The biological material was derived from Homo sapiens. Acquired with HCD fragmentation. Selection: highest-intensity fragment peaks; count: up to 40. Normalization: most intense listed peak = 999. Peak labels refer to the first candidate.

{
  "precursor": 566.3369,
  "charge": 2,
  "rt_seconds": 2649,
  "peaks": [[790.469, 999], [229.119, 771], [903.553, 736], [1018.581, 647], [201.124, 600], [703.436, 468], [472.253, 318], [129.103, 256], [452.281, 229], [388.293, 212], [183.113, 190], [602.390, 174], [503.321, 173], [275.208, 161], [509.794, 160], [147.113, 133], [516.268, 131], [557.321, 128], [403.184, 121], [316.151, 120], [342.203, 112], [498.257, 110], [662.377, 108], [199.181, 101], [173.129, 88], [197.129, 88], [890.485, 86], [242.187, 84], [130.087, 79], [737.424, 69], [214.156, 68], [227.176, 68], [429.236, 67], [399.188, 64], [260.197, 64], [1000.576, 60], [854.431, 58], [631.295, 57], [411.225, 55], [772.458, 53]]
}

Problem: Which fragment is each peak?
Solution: 147.113 is y1 +K | 275.208 is y2 +K | 388.293 is y3 +L | 503.321 is y4 +D | 602.390 is y5 +V | 703.436 is y6 +T | 790.469 is y7 +S | 903.553 is y8 +L | 452.281 is y8²⁺ | 1018.581 is y9 +D | 509.794 is y9²⁺ | 229.119 is b2 +ID | 342.203 is b3 +L | 429.236 is b4 +S | 129.103 is y1-H2O | 130.087 is y1-NH3 | 772.458 is y7-H2O | 1000.576 is y9-H2O | 411.225 is b4-H2O | 201.124 is a2 | 242.187 is LK internal | 316.151 is DLS internal | 403.184 is STVD internal

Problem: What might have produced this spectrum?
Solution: IDLSTVDLKK (confidence 0.99)

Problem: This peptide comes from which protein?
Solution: Mesencephalic astrocyte-derived neurotrophic factor (MANF, P55145), residues 125 to 134.

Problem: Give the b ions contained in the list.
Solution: b2, b3 and b4.

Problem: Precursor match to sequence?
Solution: The theoretical value, m/z 566.3346, yields a relative error of +4.0 ppm.

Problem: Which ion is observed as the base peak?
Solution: The annotation at m/z 790.469 is y7, which stands for the last 7 residues (STVDLKK), charge 1+.